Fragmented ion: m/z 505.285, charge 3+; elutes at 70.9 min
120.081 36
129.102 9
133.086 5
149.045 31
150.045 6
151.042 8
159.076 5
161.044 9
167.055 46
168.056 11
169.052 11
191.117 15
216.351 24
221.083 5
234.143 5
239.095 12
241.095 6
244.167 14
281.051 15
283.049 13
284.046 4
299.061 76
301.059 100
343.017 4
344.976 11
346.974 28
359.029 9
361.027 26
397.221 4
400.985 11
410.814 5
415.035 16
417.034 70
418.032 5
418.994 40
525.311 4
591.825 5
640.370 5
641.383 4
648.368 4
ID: AFLDAEVKPLWPK (prob. 90%)
Monoisotopic mass: 1512.8341 Da | Intensity explained: 13% | Bonds covered: 4 of 12 | Stretches of unproven order: A1-F2, D4-K8, P9-W11, P12-K13
Explained peaks:
244.167,y2
640.370,y5
591.825,y10^2
648.368,y11^2
129.102,y1-H2O
525.311,y9-H2O^2
191.117,a2
120.081,Imm-F

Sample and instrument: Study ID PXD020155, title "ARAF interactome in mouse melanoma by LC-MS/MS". Origin (species): Mus musculus. Peptides were produced with trypsin as the protease. Fragmentation was carried out by HCD, with Q Exactive HF-X as the instrument.